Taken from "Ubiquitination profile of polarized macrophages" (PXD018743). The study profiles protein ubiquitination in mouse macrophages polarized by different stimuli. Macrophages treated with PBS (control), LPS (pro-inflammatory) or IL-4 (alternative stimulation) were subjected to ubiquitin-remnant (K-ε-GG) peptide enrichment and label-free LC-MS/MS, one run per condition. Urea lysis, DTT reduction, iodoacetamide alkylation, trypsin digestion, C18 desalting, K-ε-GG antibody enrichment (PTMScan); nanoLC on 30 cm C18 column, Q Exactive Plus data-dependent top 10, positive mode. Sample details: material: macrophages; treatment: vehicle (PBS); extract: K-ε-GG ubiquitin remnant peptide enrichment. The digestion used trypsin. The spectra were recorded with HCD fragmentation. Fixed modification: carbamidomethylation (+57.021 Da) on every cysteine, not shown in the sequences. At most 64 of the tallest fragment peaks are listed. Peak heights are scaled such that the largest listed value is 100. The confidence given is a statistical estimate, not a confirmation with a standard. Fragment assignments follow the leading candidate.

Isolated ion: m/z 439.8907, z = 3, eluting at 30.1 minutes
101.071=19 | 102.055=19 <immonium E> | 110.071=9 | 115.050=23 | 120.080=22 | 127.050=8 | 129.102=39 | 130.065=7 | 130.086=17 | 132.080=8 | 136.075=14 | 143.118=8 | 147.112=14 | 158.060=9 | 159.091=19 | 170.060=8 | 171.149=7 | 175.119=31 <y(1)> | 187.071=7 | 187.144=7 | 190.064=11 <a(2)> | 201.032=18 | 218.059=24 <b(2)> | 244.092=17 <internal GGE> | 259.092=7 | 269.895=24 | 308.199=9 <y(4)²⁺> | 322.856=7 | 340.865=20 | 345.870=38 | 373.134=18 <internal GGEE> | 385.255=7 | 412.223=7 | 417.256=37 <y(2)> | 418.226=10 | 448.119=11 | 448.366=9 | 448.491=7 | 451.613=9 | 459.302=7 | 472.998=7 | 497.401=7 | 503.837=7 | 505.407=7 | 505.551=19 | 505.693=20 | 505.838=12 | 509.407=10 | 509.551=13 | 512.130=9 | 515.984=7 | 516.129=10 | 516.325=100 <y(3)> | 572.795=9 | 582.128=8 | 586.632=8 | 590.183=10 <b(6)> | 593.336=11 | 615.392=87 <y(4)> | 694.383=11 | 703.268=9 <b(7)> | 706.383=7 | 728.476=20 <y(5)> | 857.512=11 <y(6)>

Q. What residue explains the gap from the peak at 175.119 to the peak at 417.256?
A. That is a gap of 242.137, so it matches lysine (K) with a diglycine remnant of ubiquitin (residue mass 242.138).

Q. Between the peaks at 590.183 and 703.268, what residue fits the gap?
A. The interval measures 113.085 and matches leucine or isoleucine (L/I), residue mass 113.084.

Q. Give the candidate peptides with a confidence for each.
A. GCGGEEIVVK(gg)R (prob. 0.99)

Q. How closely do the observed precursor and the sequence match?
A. Taking 439.8908 as the calculated m/z, the error equals -0.3 ppm.

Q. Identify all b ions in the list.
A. b2, b6 and b7.

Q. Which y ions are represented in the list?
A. y1, y2, y3, y4, y5 and y6.